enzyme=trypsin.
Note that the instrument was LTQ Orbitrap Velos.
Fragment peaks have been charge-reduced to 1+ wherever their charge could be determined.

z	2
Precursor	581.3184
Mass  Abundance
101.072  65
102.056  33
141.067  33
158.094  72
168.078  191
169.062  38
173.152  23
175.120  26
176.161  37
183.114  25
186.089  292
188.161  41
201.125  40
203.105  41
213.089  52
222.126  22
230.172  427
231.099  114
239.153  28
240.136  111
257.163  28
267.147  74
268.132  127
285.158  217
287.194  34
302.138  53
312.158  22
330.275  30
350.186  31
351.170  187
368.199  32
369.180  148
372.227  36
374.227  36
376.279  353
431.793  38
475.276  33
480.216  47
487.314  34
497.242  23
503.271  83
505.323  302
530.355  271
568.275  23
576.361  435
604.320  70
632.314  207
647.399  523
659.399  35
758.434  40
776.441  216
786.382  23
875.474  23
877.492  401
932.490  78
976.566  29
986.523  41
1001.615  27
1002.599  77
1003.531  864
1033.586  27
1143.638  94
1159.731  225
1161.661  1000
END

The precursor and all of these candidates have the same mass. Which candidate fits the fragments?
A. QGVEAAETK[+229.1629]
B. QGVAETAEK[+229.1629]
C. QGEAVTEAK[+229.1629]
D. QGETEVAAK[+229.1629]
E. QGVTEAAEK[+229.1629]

E: QGVTEAAEK[+229.1629].

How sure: 0.99
Ions assigned:
101.072	a1
102.056	E immonium
158.094	a2
168.078	b2-H2O
169.062	b2-NH3
183.114	int VT-H2O
186.089	b2
201.125	int VT
203.105	int TE-CO
213.089	int TE-H2O
230.172	intact tag
231.099	int TE
257.163	a3
267.147	b3-H2O
268.132	b3-NH3
285.158	b3
302.138	int TEA
368.199	b4-H2O
369.180	b4-NH3
376.279	y1
487.314	y2-H2O
497.242	b5-H2O
505.323	y2
568.275	b6-H2O
576.361	y3
647.399	y4
758.434	y5-H2O
776.441	y5
877.492	y6
976.566	y7
1033.586	y8